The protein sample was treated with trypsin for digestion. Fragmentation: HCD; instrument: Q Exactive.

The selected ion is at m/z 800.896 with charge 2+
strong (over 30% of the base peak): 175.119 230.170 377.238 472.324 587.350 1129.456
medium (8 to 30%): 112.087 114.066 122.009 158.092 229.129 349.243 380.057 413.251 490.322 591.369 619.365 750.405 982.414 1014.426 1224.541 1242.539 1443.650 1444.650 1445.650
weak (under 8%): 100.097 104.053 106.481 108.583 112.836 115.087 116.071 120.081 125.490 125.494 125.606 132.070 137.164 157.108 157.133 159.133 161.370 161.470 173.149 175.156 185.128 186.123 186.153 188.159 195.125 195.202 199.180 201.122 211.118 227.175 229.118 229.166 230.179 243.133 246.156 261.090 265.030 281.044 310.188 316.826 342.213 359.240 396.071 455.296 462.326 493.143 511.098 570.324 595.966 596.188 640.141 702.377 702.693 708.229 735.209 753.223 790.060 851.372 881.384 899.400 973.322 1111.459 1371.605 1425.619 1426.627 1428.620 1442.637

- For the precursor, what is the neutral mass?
  Mass (neutral) 1599.777 Da, computed as (m/z − 1.00728) × 2.

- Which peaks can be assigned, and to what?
  175.12 -> y1 +R, 246.16 -> y2 +A, 359.24 -> y3 +L, 472.32 -> y4 +L, 587.35 -> y5 +D, 702.38 -> y6 +D, 851.37 -> y7 +C[Methylthio], 982.41 -> y8 +M, 1111.46 -> y9 +E, 1224.54 -> y10 +L, 377.24 -> b1 +[TMT6plex]-F, 490.32 -> b2 +L, 619.37 -> b3 +E, 750.41 -> b4 +M, 899.40 -> b5 +C[Methylthio], 1014.43 -> b6 +D, 1129.46 -> b7 +D, 1242.54 -> b8 +L, 157.11 -> y1-18, 158.09 -> y1-17, 229.13 -> y2-17, 342.21 -> y3-17, 455.30 -> y4-17, 570.32 -> y5-17, 881.38 -> b5-18, 349.24 -> a1, 462.33 -> a2, 591.37 -> a3, 157.13 -> internal LA-28, 185.13 -> internal LA, 199.18 -> internal LL-28, 201.12 -> internal DL-28, 227.18 -> internal LL, 229.12 -> internal DL, 243.13 -> internal LE, 261.09 -> internal EM, 265.03 -> internal C[Methylthio]D, 281.04 -> internal MC[Methylthio], 380.06 -> internal C[Methylthio]DD, 396.07 -> internal MC[Methylthio]D, 493.14 -> internal C[Methylthio]DDL, 511.10 -> internal MC[Methylthio]DD, 104.05 -> immonium M, 112.09 -> immonium R-17, 120.08 -> immonium F, 230.17 -> tag ion

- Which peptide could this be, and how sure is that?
  [TMT6plex]-FLEMC[Methylthio]DDLLAR
Estimated confidence: 0.90

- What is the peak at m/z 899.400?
  You are looking at b5 at m/z 899.400, which corresponds to the first 5 residues (FLEMC), charge 1+.

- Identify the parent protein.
  Heat shock 70 kDa protein 4 (HSPA4, G1SV05), residues 303 to 313.